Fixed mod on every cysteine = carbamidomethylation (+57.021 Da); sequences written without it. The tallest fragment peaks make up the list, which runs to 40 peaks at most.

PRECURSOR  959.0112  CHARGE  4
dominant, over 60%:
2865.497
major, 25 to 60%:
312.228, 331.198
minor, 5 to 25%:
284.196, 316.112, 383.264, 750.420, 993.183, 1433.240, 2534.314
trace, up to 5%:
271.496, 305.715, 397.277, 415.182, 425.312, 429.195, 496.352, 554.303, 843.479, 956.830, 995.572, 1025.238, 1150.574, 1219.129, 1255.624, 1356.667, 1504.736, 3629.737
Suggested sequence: LVVIAEDVEPPEVVAHLPILCEERNASYIFVPSK (60%)
Measured neutral mass: 3832.016 Da
Assignments:
331.198  y3+
2865.497  y25+
1433.240  y25++
312.228  b3+
425.312  b4+
496.352  b5+
2534.314  b23-H2O+
284.196  int(VIA)
316.112  int(AED)
383.264  int(VVIA)
415.182  int(AEDV)
429.195  int(IAED)

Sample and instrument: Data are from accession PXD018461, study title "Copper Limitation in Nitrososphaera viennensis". The material is from Nitrososphaera viennensis EN76. Sample conditions: strain: EN76; material: cells; treatment: copper limitation (TETA chelator); time: 13 days; extract: TRIzol protein extract. The digestion used trypsin. Instrument for these spectra: Q Exactive Plus. The software merged each recognised isotope cluster into one peak at charge 1.